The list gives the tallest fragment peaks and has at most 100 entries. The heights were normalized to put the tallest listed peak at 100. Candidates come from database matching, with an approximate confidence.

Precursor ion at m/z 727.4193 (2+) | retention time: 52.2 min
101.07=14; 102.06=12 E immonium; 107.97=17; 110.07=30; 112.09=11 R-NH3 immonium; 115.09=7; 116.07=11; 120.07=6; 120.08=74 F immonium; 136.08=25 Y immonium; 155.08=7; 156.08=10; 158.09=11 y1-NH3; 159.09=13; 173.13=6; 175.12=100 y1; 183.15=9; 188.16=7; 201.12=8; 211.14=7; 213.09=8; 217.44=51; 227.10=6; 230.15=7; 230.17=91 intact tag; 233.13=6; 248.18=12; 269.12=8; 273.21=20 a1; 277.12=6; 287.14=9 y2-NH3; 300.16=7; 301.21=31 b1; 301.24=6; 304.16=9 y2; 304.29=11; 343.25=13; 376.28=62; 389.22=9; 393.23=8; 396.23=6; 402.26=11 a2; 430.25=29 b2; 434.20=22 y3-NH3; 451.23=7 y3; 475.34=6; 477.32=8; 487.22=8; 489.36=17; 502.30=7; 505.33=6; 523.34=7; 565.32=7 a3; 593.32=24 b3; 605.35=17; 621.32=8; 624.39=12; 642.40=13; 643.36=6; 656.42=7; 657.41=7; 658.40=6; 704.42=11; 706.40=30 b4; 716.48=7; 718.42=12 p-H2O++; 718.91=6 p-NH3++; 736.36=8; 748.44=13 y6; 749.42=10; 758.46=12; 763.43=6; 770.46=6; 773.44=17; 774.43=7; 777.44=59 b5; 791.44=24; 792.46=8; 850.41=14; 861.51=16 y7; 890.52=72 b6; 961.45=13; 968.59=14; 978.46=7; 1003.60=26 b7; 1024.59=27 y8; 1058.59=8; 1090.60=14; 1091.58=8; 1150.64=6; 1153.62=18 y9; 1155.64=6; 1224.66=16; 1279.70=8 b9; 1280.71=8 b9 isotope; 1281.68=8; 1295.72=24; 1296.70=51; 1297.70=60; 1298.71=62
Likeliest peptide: (+229.16)-AEYLALIFER 0.99
Modifications: a TMT 6/10/11-plex tag on the N-terminus; Elemental formula: C66[13C]4H109N14[15N]O18; Calculated mass: 1452.8180 Da; Explained intensity: 46%; Bond coverage: 9 of 9; From protein: Sulfhydryl oxidase 1 (Qsox1, Q6IUU3); Location: 188-197; Measured neutral mass: 1452.824 Da; Order not shown by the fragments: none
Probable co-eluting peptide: (+229.16)-VFEVSLADLQNDEVAFR [z=3] - y3 393.23, b3 605.35, b4 704.42, y6 736.36, y7 850.41, y8 978.46, b8 1090.60

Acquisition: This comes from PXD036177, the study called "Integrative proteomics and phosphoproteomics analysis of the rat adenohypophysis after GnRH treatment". The biological source of the sample is Rattus norvegicus. Experimental condition: material: adenohypophysis; multiplexed conditions: negative control and GnRH (gonadorelin) treated. The protein sample was treated with trypsin for digestion. Spectra were acquired by HCD fragmentation; the instrument was Q Exactive HF.